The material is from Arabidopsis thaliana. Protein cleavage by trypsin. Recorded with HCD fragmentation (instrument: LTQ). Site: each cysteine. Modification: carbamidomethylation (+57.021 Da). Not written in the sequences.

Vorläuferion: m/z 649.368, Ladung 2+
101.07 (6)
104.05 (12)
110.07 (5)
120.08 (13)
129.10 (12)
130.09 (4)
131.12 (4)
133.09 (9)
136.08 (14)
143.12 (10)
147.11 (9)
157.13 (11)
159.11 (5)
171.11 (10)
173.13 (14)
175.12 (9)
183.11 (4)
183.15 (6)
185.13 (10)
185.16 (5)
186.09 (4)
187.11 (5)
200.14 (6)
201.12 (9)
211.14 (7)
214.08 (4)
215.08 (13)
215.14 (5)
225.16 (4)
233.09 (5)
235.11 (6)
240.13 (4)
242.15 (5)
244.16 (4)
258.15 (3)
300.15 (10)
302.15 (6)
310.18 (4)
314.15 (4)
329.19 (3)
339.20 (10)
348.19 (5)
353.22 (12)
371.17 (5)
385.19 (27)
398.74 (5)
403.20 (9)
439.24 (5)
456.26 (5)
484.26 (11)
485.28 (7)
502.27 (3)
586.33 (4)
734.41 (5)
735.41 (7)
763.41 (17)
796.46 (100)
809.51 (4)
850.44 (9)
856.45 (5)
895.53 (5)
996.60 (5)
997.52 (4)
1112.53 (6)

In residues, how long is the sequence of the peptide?
Residues: 13.

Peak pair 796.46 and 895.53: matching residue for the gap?
gap=99.07; residue=valine (V); residue mass=99.07

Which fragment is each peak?
175.12: y1 +R | 485.28: y5 | 586.33: y6 +T | 796.46: y8 +PL | 398.74: y8++ | 895.53: y9 +V | 171.11: b2 +GI | 302.15: b3 +M | 403.20: b4 +T | 502.27: b5 +V | 385.19: b4-H2O | 484.26: b5-H2O | 143.12: a2 | 240.13: internal PAA | 104.05: immonium M

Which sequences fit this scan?
GIMTVPLTPAAAR
Estimated probability: 0.99

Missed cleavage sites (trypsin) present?
Zero missed sites.

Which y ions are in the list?
y1, y5, y6, y8 and y9.